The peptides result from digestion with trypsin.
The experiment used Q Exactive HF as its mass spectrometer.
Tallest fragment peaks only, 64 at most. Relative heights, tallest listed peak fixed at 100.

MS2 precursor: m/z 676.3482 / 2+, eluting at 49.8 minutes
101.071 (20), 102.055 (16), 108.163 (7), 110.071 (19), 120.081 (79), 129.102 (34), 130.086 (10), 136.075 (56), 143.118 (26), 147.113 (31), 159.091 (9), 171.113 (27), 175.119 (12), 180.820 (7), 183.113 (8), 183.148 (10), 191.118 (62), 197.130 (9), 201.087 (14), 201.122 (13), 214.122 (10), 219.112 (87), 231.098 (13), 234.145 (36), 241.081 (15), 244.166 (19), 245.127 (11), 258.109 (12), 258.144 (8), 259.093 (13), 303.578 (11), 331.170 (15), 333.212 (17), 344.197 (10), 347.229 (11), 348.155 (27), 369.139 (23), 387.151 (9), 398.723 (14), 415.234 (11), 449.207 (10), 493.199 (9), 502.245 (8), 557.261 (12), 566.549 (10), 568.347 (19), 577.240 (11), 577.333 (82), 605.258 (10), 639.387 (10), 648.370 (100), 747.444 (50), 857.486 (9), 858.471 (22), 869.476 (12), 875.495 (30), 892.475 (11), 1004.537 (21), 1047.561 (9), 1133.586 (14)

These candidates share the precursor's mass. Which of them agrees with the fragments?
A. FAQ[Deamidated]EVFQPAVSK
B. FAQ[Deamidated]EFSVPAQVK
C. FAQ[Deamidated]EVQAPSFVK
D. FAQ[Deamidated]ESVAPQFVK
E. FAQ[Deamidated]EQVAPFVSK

E (FAQ[Deamidated]EQVAPFVSK). Matching b and y ions: 8 for A, 6 for B, 8 for C, 6 for D and 12 for E.

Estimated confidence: firm
Interpreted peaks: imm(Q) = 101.07 | imm(E) = 102.06 | imm(F) = 120.08 | y1-H2O = 129.10 | y1-NH3 = 130.09 | internal-VA-CO = 143.12 | y1 = 147.11 | internal-VA = 171.11 | a2 = 191.12 | internal-AQ[Deamidated] = 201.09 | b2 = 219.11 | internal-Q[Deamidated]E-CO = 231.10 | y2 = 234.15 | internal-Q[Deamidated]E-H2O = 241.08 | internal-PF = 245.13 | internal-EQ = 258.11 | internal-Q[Deamidated]E = 259.09 | y3 = 333.21 | internal-PFV = 344.20 | b3 = 348.16 | internal-Q[Deamidated]EQ-H2O = 369.14 | internal-Q[Deamidated]EQ = 387.15 | internal-VAPF = 415.23 | y5 = 577.33 | b5 = 605.26 | y6 = 648.37 | y7 = 747.44 | y8-H2O = 857.49 | y8-NH3 = 858.47 | y8 = 875.50 | y9 = 1004.54 | y10 = 1133.59